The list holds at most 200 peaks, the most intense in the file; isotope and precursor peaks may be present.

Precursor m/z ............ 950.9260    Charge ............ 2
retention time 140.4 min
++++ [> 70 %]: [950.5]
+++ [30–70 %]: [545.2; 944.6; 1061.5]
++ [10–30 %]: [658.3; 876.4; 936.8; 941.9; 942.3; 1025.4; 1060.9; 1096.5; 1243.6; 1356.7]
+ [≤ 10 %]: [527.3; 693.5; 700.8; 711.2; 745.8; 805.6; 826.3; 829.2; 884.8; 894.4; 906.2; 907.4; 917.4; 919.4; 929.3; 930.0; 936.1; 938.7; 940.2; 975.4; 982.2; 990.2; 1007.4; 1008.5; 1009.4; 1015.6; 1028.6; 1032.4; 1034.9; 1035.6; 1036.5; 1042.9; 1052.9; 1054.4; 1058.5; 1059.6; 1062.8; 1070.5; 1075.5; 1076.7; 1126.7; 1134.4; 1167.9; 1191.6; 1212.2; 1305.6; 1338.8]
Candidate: MM[Oxidation]TAFLDQAAFLPDEGK (45%); else M[Oxidation]MTAFLDQAAFLPDEGK (45%)
Positional isomers that this scan does not fully resolve.
From protein: Phasin (dsmv_3713, S7U7B6); Organism: Desulfococcus multivorans
Annotated peaks (best match):
527.3 → y5-H2O+
545.2 → y5+
658.3 → y6+
711.2 → b6+
805.6 → y7+
826.3 → b7+
876.4 → y8+
942.3 → precursor-H2O++
1007.4 → b9-H2O+
1025.4 → b9+
1058.5 → y10-NH3+
1075.5 → y10+
1076.7 → y10+ 13C
1096.5 → b10+
1243.6 → b11+
1356.7 → b12+

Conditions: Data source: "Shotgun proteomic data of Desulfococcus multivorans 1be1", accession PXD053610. The material is from Desulfococcus multivorans DSM 2059. Proteogenomic study of how Desulfobacteraceae sulfate-reducing bacteria achieve nutritional versatility. Desulfococcus multivorans 1be1 was grown on many single substrates (17 conditions), and whole-cell soluble proteomes from three biological replicates per substrate were profiled by shotgun LC-MS/MS to find substrate-specific and constitutive proteins. Conditions of this sample: strain: 1be1 (DSM 2059); material: cells; extract: whole-cell lysate, tryptic digest (soluble proteins, shotgun). Enzyme: trypsin. Spectrometer: Bruker Daltonics amaZon series. Low-resolution MS/MS; allow 0.5 m/z on fragment masses.